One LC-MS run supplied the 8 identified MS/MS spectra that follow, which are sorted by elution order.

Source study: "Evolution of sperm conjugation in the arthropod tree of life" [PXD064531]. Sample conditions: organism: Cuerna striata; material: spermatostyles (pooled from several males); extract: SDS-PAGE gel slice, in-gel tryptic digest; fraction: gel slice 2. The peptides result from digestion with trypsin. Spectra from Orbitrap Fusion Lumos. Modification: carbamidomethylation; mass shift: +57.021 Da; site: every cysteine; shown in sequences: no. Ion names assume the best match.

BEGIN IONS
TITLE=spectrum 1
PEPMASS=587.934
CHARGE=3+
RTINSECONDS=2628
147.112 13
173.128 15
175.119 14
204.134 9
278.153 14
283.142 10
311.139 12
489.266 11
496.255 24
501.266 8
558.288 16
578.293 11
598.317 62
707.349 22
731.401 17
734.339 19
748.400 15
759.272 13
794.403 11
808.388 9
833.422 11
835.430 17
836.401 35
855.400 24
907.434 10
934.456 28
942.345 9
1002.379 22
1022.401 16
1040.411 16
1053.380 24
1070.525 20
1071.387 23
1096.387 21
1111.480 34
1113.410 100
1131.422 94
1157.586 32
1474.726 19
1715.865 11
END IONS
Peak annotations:
147.112	y1
578.293	y5
707.349	y14^2
748.400	y7
759.272	b7
835.430	y8
Hits:
  SNM(ox)GHSEPASGLCSIAK, 85%
  SNM(ox)GHSEPASGLCSLAK, 5%
Leucine and isoleucine cannot be told apart here.
Molecular formula: C70H116N22O27S2
Neutral mass: 1760.780 Da
Residues the ladder does not order: S1-M3, G4-E7, P8-A9, G11-L12, C13-A16

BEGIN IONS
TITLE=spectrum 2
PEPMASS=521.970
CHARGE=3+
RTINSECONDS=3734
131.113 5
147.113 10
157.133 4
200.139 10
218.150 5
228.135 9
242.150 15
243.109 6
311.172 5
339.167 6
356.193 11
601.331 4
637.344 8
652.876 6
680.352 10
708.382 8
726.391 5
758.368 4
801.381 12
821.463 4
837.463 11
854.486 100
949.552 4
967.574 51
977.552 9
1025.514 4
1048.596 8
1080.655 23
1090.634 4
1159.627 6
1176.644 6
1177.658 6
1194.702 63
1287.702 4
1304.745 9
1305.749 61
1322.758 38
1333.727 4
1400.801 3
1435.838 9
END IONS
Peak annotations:
147.113	y1
200.139	y2-H2O
218.150	y2
228.135	internal NI
242.150	b3
243.109	internal QN
356.193	internal LQN
601.331	y6
637.344	internal PRPTNA
652.876	y12-H2O^2
837.463	y8-NH3
854.486	y8
949.552	y9-H2O
967.574	y9
1080.655	y10
1194.702	y11
1304.745	y12-H2O
1322.758	y12
1435.838	y13
Hits:
  GALQNIIPRPTNAAK, 99%
Molecular formula: C68H118N22O20
Neutral mass: 1562.888 Da
Residues the ladder does not order: G1-A2, P8-R9, P10-A13

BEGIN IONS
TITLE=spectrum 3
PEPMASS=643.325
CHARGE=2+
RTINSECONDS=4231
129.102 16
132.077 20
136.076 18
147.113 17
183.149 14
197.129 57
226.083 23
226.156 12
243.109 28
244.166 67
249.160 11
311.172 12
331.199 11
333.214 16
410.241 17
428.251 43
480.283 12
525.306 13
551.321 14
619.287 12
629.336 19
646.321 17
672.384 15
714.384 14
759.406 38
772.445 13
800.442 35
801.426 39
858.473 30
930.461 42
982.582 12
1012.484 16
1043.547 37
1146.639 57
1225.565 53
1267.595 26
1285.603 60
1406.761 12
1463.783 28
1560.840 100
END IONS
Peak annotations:
129.102	y1-H2O
136.076	immonium Y
147.113	y1
226.083	b2-NH3
243.109	b2
333.214	y3
480.283	y4
551.321	y5
714.384	y6
930.461	y8
1043.547	y9
Hits:
  NQLESYAFSVK, 99%
Molecular formula: C58H88N14O19
Neutral mass: 1284.635 Da
Residues the ladder does not order: N1-Q2, E4-S5, S9-V10

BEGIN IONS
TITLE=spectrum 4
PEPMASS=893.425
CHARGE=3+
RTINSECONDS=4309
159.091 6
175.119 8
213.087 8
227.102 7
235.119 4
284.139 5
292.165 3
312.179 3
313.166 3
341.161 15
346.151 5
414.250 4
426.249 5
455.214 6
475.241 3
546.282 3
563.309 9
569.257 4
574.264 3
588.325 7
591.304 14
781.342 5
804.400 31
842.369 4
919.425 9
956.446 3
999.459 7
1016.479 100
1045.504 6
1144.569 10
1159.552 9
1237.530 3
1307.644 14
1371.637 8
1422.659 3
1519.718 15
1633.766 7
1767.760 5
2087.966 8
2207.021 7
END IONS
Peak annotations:
159.091	immonium W
175.119	y1
213.087	internal PD
227.102	internal PE
235.119	internal HP
284.139	internal PW
292.165	internal YK
312.179	y2
313.166	a3
341.161	b3
455.214	internal PEID
475.241	y3
563.309	a5
569.257	internal PEIDN
588.325	y4
591.304	b5
804.400	y6
919.425	y7
999.459	y8-NH3
1016.479	y8
1045.504	b9
1144.569	y9
1159.552	b10
1307.644	y10
1371.637	b12
1422.659	y11
1519.718	y12
1633.766	y13
2087.966	y17
2207.021	y18-H2O
Hits:
  GPWIHPEIDNPDYKPDSELYHR, 99%
Molecular formula: C122H172N32O37
Neutral mass: 2677.253 Da
Residues the ladder does not order: G1-W3, I4-H5, P6-D9, S17-E18

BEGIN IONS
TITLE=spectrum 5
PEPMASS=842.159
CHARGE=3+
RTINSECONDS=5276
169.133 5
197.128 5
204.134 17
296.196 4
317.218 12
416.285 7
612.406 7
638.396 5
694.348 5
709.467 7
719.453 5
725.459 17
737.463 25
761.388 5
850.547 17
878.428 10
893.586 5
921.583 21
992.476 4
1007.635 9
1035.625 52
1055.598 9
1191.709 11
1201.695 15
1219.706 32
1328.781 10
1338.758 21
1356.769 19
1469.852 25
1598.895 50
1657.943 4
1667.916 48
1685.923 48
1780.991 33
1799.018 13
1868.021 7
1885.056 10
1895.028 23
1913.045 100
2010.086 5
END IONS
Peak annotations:
169.133	internal PV-CO
197.128	internal PV
204.134	y2
296.196	internal PVV
317.218	y3
416.285	y4
612.406	y6
638.396	b6
709.467	a7
719.453	b7-H2O
737.463	b7
850.547	b8
893.586	a9
921.583	b9
1007.635	a10
1035.625	b10
1055.598	y10
1191.709	a12
1201.695	b12-H2O
1219.706	b12
1328.781	a13
1338.758	b13-H2O
1356.769	b13
1469.852	b14
1598.895	b15
1667.916	b16-H2O
1685.923	b16
1780.991	b17-H2O
1799.018	b17
1885.056	a18
1895.028	b18-H2O
1913.045	b18
2010.086	b19
Hits:
  RPVVVSVIANPSHLESINPVVIGK, 99%
Molecular formula: C114H194N32O32
Neutral mass: 2523.455 Da
Residues the ladder does not order: R1-S6, P11-S12, G23-K24

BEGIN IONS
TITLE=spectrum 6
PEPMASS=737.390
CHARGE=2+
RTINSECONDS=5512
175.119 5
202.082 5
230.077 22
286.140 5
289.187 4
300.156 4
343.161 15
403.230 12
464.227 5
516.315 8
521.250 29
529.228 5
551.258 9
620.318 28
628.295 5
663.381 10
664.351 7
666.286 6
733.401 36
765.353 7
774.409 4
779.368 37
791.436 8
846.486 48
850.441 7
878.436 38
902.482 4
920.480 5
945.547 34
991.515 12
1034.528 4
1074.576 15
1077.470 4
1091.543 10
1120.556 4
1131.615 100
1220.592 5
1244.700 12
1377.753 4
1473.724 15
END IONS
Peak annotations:
175.119	y1
202.082	a2
230.077	b2
286.140	internal DIG
343.161	b3
464.227	y4
521.250	y5
529.228	b5
620.318	y6
628.295	b6
733.401	y7
846.486	y8
945.547	y9
1131.615	y11
1244.700	y12
Hits:
  NDIGEVLLVGGMTR, 99%
Molecular formula: C62H108N18O21S
Neutral mass: 1472.765 Da
Residues the ladder does not order: N1-D2, G4-E5, G11-T13
Likely also present: LGEHNIDVLEGNEQFINAAK, charge 3, m/z 737.71; its peaks: y3 289.187, b3 300.156, y4 403.230, y5 516.315, b5 551.258, y6 663.381, b7 779.368, y7 791.436, b8 878.436, y8 920.480, b9 991.515, y9 1034.528, y10 1091.543, b10 1120.556, y11 1220.592

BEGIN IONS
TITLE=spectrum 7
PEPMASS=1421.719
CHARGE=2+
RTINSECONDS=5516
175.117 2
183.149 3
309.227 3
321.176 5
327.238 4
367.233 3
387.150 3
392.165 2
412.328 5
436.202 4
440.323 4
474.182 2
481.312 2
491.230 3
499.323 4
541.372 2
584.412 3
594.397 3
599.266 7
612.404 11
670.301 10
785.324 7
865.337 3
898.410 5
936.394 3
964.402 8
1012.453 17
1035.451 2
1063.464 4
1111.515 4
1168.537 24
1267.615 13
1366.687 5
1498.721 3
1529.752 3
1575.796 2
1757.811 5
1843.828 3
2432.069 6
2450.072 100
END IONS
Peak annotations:
309.227	b3-H2O
321.176	y3
327.238	b3
387.150	internal PSSD
392.165	internal PMY
412.328	a4
436.202	y4
440.323	b4
474.182	internal PSSDS
491.230	internal PMYV
541.372	b5
584.412	a6
594.397	b6-H2O
599.266	y5
612.404	b6
670.301	y6
785.324	y7
898.410	y8
1012.453	y9
1111.515	y10
1168.537	y11
1267.615	y12
1366.687	y13
1529.752	y14
1575.796	b15
1757.811	y16
Hits:
  KVVITAPSSDSPMYVVGVNLDAYDSSK, 99%
Molecular formula: C125H200N30O43S
Neutral mass: 2841.423 Da
Residues the ladder does not order: K1-V3, P7-S11, P12-M13, S25-K27

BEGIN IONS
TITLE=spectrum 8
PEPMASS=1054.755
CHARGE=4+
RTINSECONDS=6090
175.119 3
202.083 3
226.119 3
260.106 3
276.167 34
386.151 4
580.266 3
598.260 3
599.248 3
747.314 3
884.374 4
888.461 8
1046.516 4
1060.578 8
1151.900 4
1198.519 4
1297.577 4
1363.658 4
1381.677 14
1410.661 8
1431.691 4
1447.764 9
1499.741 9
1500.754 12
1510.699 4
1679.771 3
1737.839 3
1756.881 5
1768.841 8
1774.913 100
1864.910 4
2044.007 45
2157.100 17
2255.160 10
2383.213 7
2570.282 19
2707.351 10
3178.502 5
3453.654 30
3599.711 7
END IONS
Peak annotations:
175.119	y1
202.083	b2
226.119	internal PQ
260.106	internal CV
276.167	y2
386.151	internal PQC
598.260	b7-H2O
599.248	b7-NH3
747.314	internal PQCVFD
1060.578	y9
1151.900	y30^3
1447.764	y13
1756.881	y16-H2O
1774.913	y16
2044.007	y19
2157.100	y20
2570.282	y23
2707.351	y24
3453.654	y30
Hits:
  SNTGGQAFPQCVFDHWQVLPGDPTESGSRPFVVVQDTR, 90%
Molecular formula: C185H275N53O59S
Neutral mass: 4214.991 Da
Residues the ladder does not order: S1-N2, T3-F8, P9-D14, W16-V18, P20-D22, P23-E25, S26-R29, P30-D36